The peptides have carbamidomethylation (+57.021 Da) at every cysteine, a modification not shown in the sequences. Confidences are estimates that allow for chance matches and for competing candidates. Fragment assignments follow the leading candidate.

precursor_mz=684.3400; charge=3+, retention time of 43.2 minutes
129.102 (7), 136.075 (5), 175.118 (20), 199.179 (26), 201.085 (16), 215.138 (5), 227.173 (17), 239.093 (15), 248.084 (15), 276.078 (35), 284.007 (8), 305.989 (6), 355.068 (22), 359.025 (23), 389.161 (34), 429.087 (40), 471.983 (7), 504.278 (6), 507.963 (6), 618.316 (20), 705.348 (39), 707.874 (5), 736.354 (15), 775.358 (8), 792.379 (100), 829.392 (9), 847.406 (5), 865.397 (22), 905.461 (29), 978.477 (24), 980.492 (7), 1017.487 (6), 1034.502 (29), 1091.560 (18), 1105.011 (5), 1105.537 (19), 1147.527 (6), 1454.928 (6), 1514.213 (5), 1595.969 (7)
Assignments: y1 at 175.118 | a2 at 199.179 | int(AE) at 201.085 | b2 at 227.173 | y4 at 504.278 | y5 at 618.316 | y6 at 705.348 | y7-NH3 at 775.358 | y7 at 792.379 | b8-H2O at 829.392 | b8 at 847.406 | y8 at 905.461 | y9-NH3 at 1017.487 | y9 at 1034.502 | y10 at 1105.537
Best match: LLESSTESVAEISSNSLER [99%]
Molecular formula: C84H143N23O36; Mass error: -4.1 ppm; Explained intensity: 50%; Bonds covered: 10 of 18; Organism: Homo sapiens; Neutral mass: 2049.998 Da

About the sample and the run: Sample source (organism): Homo sapiens. Precursors were fragmented using HCD.